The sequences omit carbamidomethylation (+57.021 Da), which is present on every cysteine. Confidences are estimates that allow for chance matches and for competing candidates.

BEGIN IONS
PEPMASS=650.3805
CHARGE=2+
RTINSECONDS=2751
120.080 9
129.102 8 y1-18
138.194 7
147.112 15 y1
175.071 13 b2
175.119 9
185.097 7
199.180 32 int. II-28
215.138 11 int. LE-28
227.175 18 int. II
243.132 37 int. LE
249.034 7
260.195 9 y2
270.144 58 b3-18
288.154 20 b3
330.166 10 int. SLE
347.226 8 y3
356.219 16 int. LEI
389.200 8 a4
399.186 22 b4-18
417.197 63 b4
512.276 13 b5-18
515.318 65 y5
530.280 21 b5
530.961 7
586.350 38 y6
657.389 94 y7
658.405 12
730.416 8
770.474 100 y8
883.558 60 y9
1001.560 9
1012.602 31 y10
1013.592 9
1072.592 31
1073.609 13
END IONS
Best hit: SSLEIIAAPASLK
Match probability: 99%
PTMs: none
Molecular formula: C58H102N14O19
Matched intensity: 86%
Bonds covered: 10 of 12
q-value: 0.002
Protein match: Vacuolar H ATPase (vha-20, Q9XTY9)
Species: Caenorhabditis elegans

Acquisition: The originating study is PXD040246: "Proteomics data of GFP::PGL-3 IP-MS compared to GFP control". The sample derives from Caenorhabditis elegans. Conditions of this sample: material: embryos; treatment: heat stress (26 °C); extract: GFP-Trap immunoprecipitation. For digestion, trypsin was used. Mass spectrometer Orbitrap Exploris 480, fragmentation HCD.